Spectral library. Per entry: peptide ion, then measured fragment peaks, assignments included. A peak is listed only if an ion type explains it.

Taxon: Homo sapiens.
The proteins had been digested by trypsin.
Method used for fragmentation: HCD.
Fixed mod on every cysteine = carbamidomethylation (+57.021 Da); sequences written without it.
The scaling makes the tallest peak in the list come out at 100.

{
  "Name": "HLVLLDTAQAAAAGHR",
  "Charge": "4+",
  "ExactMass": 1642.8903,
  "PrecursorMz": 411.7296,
  "peaks": [[115.087, 17.3, "int AA-CO"], [143.081, 9.6, "int AA"], [158.092, 6.8, "y1-NH3"], [175.118, 81.7, "y1"], [200.102, 30.2, "int AQ"], [223.155, 50.8, "a2"], [229.117, 8.0, "int LD"], [251.149, 100.0, "b2"], [271.139, 9.7, "int AQA"], [332.207, 59.5, "b3-H2O"], [350.217, 75.4, "b3"], [369.200, 62.2, "y3"], [440.233, 53.3, "y4"], [463.301, 63.2, "b4"], [511.270, 67.5, "y5"], [582.309, 52.4, "y6"], [653.344, 69.2, "y7"], [691.416, 15.4, "b6"], [781.402, 8.3, "y8"]]
}
Confidence: confident

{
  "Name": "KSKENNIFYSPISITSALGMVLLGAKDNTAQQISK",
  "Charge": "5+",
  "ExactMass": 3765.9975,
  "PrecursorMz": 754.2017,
  "peaks": [[120.080, 12.3, "imm(F)"], [129.102, 44.8, "y1-H2O"], [136.075, 18.1, "imm(Y)"], [173.128, 22.8, "int IS-CO"], [201.122, 11.6, "int IS"], [216.133, 12.6, "b2"], [234.143, 34.6, "y2"], [280.164, 38.7, "int SPI-H2O"], [288.136, 15.7, "int GMV"], [298.174, 25.1, "int SPI"], [347.227, 17.3, "y3"], [401.220, 13.7, "int LGMV"], [475.287, 13.4, "y4"], [566.797, 11.5, "y10++"], [586.319, 14.1, "y5-NH3"], [597.298, 11.4, "b10-H2O++"], [597.796, 15.3, "b10-H2O++ M+1"], [602.318, 11.2, "y11++"], [603.341, 19.4, "y5"], [606.303, 27.6, "b10++"], [630.827, 65.0, "y12++"], [674.378, 22.8, "y6"], [687.370, 39.8, "y13++"], [711.371, 30.2, "b12++"], [743.910, 39.6, "y14++"], [744.413, 41.8, "y14++ M+1"], [745.881, 73.2, "b13-H2O++"], [793.444, 23.2, "y15++"], [811.431, 14.6, "b14++"], [814.435, 17.0, "b7"], [858.961, 14.4, "y16++"], [859.469, 16.6, "y16++ M+1"], [887.476, 100.0, "y17++"], [940.984, 19.8, "b17++"], [944.019, 30.3, "y18++"], [961.507, 12.7, "b8"], [979.535, 13.0, "y19++"], [980.031, 20.6, "y19++ M+1"], [1004.494, 37.1, "y9"], [1023.050, 25.1, "y20++"], [1026.045, 17.0, "b19++"], [1026.540, 24.1, "b19++ M+1"], [1073.573, 20.6, "y21++"], [1124.572, 14.5, "b9"], [1132.591, 14.0, "y10"], [1211.605, 16.8, "b10"], [1260.648, 35.3, "y12"], [1373.730, 11.8, "y13"]]
}
Confidence: confident

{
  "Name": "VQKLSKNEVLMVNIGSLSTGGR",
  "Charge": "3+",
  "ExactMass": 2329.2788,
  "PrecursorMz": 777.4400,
  "peaks": [[200.142, 2.6, "a2"], [211.110, 2.9, "b2-NH3"], [214.121, 3.4, "int VN"], [228.137, 17.6, "b2"], [244.095, 1.7, "int NE"], [245.135, 2.5, "int LM"], [390.214, 3.2, "y4"], [469.319, 3.9, "b4"], [477.245, 14.2, "y5"], [556.355, 2.3, "b5"], [570.353, 2.6, "b10++"], [590.335, 6.6, "y6"], [635.872, 3.8, "b11++"], [677.366, 12.8, "y7"], [716.385, 2.5, "y8-H2O"], [734.389, 100.0, "y8"], [847.473, 19.8, "y9"], [944.495, 3.6, "y10-NH3"], [961.517, 47.0, "y10"], [1026.603, 8.2, "b9"], [1043.592, 3.8, "y20-NH3++"], [1060.587, 20.9, "y11"], [1139.695, 8.0, "b10"], [1140.691, 8.4, "b10 M+1"], [1174.608, 3.2, "y12-NH3"], [1191.631, 8.6, "y12"], [1270.739, 2.8, "b11"], [1271.742, 3.1, "b11 M+1"]]
}
Confidence: confident

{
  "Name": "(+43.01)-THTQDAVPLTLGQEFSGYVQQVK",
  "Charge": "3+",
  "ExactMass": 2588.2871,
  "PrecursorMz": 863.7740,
  "peaks": [[130.086, 4.4, "y1-NH3"], [147.112, 8.9, "y1"], [257.123, 4.1, "int QQ"], [294.181, 16.1, "int PLT-H2O"], [312.192, 7.6, "int PLT"], [374.240, 11.8, "y3"], [447.210, 4.9, "b8++"], [601.364, 9.8, "y5"], [601.811, 6.1, "b11-H2O++"], [626.249, 4.5, "b5"], [697.291, 24.3, "b6"], [764.432, 5.4, "y6"], [796.360, 100.0, "b7"], [821.455, 23.0, "y7"], [908.485, 23.0, "y8"], [1006.488, 7.8, "b9"], [1055.555, 17.8, "y9"], [1089.530, 8.6, "b10-H2O"], [1108.535, 7.8, "b20++"], [1184.599, 18.6, "y10"], [1369.677, 14.9, "y12"]]
}
Confidence: confident